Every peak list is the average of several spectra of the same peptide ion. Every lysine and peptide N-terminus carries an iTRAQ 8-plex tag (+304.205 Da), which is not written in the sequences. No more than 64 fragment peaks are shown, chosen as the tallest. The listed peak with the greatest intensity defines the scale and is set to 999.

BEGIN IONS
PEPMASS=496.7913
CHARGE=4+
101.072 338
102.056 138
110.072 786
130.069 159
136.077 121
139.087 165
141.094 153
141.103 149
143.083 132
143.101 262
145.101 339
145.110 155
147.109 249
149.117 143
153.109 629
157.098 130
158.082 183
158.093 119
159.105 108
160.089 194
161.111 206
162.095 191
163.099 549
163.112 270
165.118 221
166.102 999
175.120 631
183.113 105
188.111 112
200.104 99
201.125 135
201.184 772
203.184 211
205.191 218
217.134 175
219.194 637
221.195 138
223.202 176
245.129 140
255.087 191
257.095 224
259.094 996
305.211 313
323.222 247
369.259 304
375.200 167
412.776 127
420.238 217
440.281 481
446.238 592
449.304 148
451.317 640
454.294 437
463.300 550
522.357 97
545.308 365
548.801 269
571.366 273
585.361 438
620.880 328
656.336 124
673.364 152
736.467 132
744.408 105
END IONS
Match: KSTPFAAQVAAER, 99%
Modified residues: only the fixed ones; Elemental formula: C74[13C]14H146N24[15N]2O25; Calculated monoisotopic mass: 1983.1363 Da; Intensity explained: 28%; Backbone bonds with an ion: 10 of 12; Protein match: Small ribosomal subunit protein uS11 (rpsK, P0A7R9); Position in protein: 57-69; Protein's organism: Escherichia coli
Labelled peaks:
| m/z | ion |
|---|---|
| 175.120 | y_1+ |
| 375.200 | y_3+ |
| 446.238 | y_4+ |
| 545.308 | y_5+ |
| 673.364 | y_6+ |
| 744.408 | y_7+ |
| 369.259 | b_1++ |
| 412.776 | b_2++ |
| 463.300 | b_3++ |
| 585.361 | b_5++ |
| 620.880 | b_6++ |
| 158.093 | y_1-NH3+ |
| 656.336 | y_6-NH3+ |
| 454.294 | b_3-H2O++ |
| 101.072 | imm. Q |
| 102.056 | imm. E |
| 305.211 | cleaved tag |

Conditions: Organism: Escherichia coli. Spectra were acquired by HCD fragmentation.